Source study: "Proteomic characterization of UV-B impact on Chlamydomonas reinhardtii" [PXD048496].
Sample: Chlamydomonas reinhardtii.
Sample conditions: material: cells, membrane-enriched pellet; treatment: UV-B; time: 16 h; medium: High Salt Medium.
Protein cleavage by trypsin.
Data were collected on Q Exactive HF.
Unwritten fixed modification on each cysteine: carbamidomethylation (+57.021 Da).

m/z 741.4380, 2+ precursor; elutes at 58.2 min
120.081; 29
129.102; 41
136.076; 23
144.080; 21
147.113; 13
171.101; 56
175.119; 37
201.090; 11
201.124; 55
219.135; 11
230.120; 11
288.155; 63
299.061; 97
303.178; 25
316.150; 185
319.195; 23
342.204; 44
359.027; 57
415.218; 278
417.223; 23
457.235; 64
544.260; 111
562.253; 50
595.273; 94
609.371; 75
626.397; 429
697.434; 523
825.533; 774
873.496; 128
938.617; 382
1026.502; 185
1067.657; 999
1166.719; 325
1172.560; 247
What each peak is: 175.119 = y1 | 626.397 = y6 | 697.434 = y7 | 825.533 = y8 | 938.617 = y9 | 1067.657 = y10 | 1166.719 = y11 | 316.150 = b3 | 415.218 = b4 | 544.260 = b5 | 609.371 = y6-NH3 | 288.155 = a3 | 201.124 = int(SL) | 342.204 = int(LVE)
Putative peptide: [Formyl]-SSLVEIKAPGIIAR (0.85)
Mods: formylation on the N-terminus; Elemental formula: C66H116N18O20; Calculated mass: 1480.8613 Da; Error: +0.1 ppm; Backbone bonds with an ion: 7 of 13; Protein: ATP synthase subunit alpha (atpA, Q96550); Residues: 189-202; Taxon: Chlamydomonas reinhardtii; Observed mass: 1480.861 Da; Stretches of unproven order: S1-L3, P9-A13